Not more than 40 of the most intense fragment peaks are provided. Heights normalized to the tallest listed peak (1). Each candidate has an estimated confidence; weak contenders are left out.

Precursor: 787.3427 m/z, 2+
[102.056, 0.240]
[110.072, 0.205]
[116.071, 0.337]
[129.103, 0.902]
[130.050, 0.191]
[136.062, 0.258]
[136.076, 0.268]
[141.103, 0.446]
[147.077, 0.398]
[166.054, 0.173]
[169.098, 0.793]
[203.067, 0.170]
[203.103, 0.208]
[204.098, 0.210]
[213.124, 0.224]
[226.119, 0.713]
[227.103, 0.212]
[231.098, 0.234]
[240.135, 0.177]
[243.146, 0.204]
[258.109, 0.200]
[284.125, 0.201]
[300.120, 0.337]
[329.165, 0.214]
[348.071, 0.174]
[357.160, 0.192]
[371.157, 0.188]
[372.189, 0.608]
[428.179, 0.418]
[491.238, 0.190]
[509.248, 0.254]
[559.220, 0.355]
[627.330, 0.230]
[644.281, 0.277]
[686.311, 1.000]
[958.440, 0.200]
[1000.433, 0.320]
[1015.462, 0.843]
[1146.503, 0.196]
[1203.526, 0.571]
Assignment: SDPAGMGGTYQHPANA - near certain, 99%
Elemental formula: C65H96N20O24S
Bond coverage: 9 of 15
Protein: Synaptogyrin-1 (Syngr1, O55100)
Taxon: Mus musculus
Precursor neutral mass: 1572.671 Da
Order not shown by the fragments: S1-D2, G8-Q11, P13-A14, N15-A16
Assigned peaks:
m/z 204.098: y2
m/z 372.189: y4
m/z 509.248: y5
m/z 958.440: y9
m/z 1015.462: y10
m/z 1146.503: y11
m/z 1203.526: y12
m/z 686.311: y14²⁺
m/z 203.067: b2
m/z 300.120: b3
m/z 371.157: b4
m/z 428.179: b5
m/z 559.220: b6
m/z 258.109: y3-NH3
m/z 141.103: internal PA-CO
m/z 169.098: internal PA
m/z 226.119: internal PAG
m/z 284.125: internal DPA
m/z 357.160: internal PAGM
m/z 110.072: immonium H
m/z 136.076: immonium Y

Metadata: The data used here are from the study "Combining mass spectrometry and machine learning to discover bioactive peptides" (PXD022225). In terms of species, the sample is from Mus musculus. Sample details: material: brain; strain: C57BL/KS; genotype: Lepr db/+; health: lean control; time: age 15 weeks. Sample preparation did not include digestion with a protease. MS2 fragmentation method: HCD.